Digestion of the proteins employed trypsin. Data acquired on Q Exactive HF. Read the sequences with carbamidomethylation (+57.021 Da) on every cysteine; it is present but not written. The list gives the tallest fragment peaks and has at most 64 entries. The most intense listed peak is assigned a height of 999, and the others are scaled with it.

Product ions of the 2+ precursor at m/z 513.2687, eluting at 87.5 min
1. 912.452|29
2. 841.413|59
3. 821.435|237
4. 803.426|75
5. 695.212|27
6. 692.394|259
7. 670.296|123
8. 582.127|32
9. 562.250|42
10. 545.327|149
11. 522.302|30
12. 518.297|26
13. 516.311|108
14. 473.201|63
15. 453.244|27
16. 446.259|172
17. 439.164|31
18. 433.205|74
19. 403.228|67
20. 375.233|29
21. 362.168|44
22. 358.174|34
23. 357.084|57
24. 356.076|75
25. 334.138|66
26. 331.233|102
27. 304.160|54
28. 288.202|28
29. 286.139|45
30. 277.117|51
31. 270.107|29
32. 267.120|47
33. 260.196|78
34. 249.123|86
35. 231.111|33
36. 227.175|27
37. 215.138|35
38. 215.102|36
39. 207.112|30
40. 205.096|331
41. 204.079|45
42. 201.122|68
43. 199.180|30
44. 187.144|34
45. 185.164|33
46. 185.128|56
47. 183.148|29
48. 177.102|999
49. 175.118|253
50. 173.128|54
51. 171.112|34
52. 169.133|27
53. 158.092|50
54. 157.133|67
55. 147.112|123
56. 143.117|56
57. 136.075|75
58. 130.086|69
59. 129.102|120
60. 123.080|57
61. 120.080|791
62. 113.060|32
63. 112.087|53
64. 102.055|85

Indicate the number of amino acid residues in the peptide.
The peptide has 9 residues.

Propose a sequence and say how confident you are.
{"GFEFVDAIK": "firm"}

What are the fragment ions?
y(1) = 147.112 | y(2) = 260.196 | y(3) = 331.233 | y(4) = 446.259 | y(5) = 545.327 | y(6) = 692.394 | y(7) = 821.435 | b(2) = 205.096 | b(3) = 334.138 | y(1)-H2O = 129.102 | y(1)-NH3 = 130.086 | y(7)-H2O = 803.426 | a(2) = 177.102 | int(AI-CO) = 157.133 | int(AI) = 185.128 | int(VD) = 215.102 | int(FE-CO) = 249.123 | int(FE) = 277.117 | int(VDA) = 286.139 | int(FVD) = 362.168 | int(FVDA) = 433.205 | immonium E = 102.055 | immonium F = 120.080